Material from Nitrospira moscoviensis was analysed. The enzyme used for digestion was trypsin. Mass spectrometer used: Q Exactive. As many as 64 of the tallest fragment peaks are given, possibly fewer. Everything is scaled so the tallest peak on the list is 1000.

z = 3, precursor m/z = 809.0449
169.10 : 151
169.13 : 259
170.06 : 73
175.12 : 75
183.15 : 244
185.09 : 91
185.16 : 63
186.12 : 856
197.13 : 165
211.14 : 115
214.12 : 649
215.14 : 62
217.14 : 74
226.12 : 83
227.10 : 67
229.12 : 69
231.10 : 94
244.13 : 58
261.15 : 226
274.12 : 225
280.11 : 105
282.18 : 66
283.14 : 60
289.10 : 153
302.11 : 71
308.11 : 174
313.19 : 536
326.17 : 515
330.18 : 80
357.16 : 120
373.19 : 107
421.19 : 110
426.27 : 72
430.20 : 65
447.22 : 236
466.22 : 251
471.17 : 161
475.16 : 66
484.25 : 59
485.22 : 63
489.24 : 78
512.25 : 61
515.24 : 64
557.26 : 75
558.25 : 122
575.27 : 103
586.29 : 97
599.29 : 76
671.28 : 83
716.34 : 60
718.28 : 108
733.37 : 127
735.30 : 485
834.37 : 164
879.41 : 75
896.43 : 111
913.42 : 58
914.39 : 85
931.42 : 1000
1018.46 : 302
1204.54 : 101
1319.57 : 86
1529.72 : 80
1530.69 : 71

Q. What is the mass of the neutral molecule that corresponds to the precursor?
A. 2424.113 Da, the result of (m/z minus 1.00728) times 3.

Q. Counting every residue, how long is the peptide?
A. Residues: 20.

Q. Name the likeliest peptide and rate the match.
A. NVVLC[Carbamidomethyl]FYPLDWSPVC[Carbamidomethyl]QGENK (99%)

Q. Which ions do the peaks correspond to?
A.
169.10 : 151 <?>
169.13 : 259 <internal PV-CO>
170.06 : 73 <?>
175.12 : 75 <?>
183.15 : 244 <internal PL-CO>
185.09 : 91 <internal SP>
185.16 : 63 <?>
186.12 : 856 <a2>
197.13 : 165 <internal PV>
211.14 : 115 <internal PL>
214.12 : 649 <b2>
215.14 : 62 <?>
217.14 : 74 <?>
226.12 : 83 <?>
227.10 : 67 <?>
229.12 : 69 <internal LD>
231.10 : 94 <?>
244.13 : 58 <y2-NH3>
261.15 : 226 <y2>
274.12 : 225 <internal LC[Carbamidomethyl]>
280.11 : 105 <internal C[Carbamidomethyl]F-CO>
282.18 : 66 <?>
283.14 : 60 <?>
289.10 : 153 <internal C[Carbamidomethyl]Q>
302.11 : 71 <internal DW>
308.11 : 174 <internal C[Carbamidomethyl]F>
313.19 : 536 <b3>
326.17 : 515 <internal PLD>
330.18 : 80 <?>
357.16 : 120 <internal PVC[Carbamidomethyl]>
373.19 : 107 <internal VLC[Carbamidomethyl]>
421.19 : 110 <internal LC[Carbamidomethyl]F>
426.27 : 72 <b4>
430.20 : 65 <?>
447.22 : 236 <y4>
466.22 : 251 <y8²⁺>
471.17 : 161 <internal C[Carbamidomethyl]FY>
475.16 : 66 <internal C[Carbamidomethyl]QGE>
484.25 : 59 <?>
485.22 : 63 <internal PVC[Carbamidomethyl]Q>
489.24 : 78 <internal YPLD>
512.25 : 61 <internal PLDW>
515.24 : 64 <?>
557.26 : 75 <y5-H2O>
558.25 : 122 <y5-NH3>
575.27 : 103 <y5>
586.29 : 97 <b5>
599.29 : 76 <?>
671.28 : 83 <internal PVC[Carbamidomethyl]QGE>
716.34 : 60 <b6-NH3>
718.28 : 108 <y6-NH3>
733.37 : 127 <b6>
735.30 : 485 <y6>
834.37 : 164 <y7>
879.41 : 75 <b7-NH3>
896.43 : 111 <b7>
913.42 : 58 <y8-H2O>
914.39 : 85 <y8-NH3>
931.42 : 1000 <y8>
1018.46 : 302 <y9>
1204.54 : 101 <y10>
1319.57 : 86 <?>
1529.72 : 80 <?>
1530.69 : 71 <?>

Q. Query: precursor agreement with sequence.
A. Computed m/z 809.0487, giving -4.7 ppm error.